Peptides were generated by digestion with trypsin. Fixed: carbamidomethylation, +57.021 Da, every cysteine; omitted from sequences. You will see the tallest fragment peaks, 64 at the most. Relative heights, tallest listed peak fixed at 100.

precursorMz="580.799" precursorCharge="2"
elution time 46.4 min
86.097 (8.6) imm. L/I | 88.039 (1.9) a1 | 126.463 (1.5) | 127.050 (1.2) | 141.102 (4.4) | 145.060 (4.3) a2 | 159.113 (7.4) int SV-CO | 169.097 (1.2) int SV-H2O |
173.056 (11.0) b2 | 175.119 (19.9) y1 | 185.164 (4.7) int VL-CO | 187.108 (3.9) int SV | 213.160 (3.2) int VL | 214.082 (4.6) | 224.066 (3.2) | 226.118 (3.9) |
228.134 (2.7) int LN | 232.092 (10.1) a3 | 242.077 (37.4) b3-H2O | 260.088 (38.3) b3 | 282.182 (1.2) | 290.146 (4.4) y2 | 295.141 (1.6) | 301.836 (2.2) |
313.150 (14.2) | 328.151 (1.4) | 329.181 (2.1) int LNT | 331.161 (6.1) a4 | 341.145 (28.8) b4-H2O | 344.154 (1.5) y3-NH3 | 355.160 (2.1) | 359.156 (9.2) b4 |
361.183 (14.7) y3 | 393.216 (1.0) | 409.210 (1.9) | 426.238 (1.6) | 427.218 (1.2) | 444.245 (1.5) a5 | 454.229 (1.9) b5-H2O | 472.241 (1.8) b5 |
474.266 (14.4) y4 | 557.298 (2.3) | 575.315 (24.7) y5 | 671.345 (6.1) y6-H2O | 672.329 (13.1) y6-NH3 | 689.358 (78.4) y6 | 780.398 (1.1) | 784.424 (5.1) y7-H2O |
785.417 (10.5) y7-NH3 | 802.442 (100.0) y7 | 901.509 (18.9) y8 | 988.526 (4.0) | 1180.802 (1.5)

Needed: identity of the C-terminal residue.
R, arginine.

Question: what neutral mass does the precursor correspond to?
Neutral mass = 2 × (m/z − 1.00728) = 1159.583 Da.

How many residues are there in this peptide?
Residues: 11.

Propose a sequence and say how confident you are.
1. DGSVLNTLADR [secure, 99%]

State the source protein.
Spo76 protein (SPO76, Q9UVY6), residues 511 to 521.

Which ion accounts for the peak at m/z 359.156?
Identity of m/z 359.156: b4 - the first 4 residues (DGSV), charge 1+.

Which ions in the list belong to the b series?
b2, b3, b4 and b5.